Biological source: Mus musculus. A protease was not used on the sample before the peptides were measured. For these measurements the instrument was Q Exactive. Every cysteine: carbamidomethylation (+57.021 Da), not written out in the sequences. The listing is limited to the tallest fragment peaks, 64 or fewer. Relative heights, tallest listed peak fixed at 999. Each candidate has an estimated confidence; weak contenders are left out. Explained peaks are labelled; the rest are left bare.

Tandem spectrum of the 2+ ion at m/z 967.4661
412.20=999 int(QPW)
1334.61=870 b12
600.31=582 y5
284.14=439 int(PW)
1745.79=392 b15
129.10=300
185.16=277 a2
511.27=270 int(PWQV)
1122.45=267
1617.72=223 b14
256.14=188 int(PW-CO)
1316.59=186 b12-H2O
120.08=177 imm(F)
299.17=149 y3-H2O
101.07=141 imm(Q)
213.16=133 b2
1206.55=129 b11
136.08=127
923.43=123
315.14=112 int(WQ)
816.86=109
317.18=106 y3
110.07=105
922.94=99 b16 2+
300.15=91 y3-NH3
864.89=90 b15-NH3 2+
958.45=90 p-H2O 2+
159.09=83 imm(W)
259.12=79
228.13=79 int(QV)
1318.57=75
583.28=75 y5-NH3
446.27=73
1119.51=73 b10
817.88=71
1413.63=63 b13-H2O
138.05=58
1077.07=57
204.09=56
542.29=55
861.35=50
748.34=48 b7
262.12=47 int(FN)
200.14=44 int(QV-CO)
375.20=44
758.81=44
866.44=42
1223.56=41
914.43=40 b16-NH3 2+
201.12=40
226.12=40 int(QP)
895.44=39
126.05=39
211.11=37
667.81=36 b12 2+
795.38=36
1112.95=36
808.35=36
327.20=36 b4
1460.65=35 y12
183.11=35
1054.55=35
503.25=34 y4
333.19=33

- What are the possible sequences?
  IVGGFNCEKNSQPWQVA - 99%

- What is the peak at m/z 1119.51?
  Peak m/z 1119.51 -> b10: the first 10 residues (IVGGFNCEKN), charge 1+.